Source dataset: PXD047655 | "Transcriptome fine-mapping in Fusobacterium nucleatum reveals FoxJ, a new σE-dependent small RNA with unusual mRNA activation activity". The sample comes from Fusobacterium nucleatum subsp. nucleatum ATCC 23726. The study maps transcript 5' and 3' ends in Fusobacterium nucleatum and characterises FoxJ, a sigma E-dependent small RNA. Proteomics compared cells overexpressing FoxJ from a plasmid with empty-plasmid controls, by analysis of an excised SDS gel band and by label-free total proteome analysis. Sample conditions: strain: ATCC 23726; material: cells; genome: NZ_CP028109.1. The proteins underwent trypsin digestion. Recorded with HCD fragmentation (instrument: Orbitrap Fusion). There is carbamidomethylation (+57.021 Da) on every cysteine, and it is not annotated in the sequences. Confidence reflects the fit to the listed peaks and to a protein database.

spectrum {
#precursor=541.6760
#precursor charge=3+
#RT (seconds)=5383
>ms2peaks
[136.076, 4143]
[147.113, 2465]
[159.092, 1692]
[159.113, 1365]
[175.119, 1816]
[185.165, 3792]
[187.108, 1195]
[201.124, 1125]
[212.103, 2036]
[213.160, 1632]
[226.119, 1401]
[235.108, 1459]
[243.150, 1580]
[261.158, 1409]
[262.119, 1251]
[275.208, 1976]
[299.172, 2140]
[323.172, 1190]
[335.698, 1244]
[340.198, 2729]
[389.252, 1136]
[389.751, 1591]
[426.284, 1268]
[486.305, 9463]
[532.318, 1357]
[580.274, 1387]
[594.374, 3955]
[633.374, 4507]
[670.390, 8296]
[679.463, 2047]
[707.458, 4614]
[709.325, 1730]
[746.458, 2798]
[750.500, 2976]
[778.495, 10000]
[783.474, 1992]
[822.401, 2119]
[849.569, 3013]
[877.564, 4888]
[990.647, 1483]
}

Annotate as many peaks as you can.
m/z 147.11: y1+ +K
m/z 275.21: y2+ +K
m/z 389.25: y3+ +N
m/z 486.31: y4+ +P
m/z 633.37: y5+ +F
m/z 746.46: y6+ +L
m/z 426.28: b4+
m/z 594.37: b6+ +PA
m/z 707.46: b7+ +I
m/z 778.50: b8+ +A
m/z 389.75: b8++
m/z 877.56: b9+ +V
m/z 990.65: b10+ +L
m/z 679.46: a7+
m/z 750.50: a8+
m/z 849.57: a9+
m/z 185.17: internal-VL-CO
m/z 212.10: internal-PN
m/z 213.16: internal-VL
m/z 340.20: internal-PNK

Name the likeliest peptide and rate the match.
GVLRPAIAVLFPNKK
Certainty: confident
Other candidates: -

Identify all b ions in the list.
b4, b6, b7, b8, b9 and b10.

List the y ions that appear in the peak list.
y1, y2, y3, y4, y5 and y6.

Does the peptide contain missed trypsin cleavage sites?
Yes, 1; the enzyme did not cut after K14.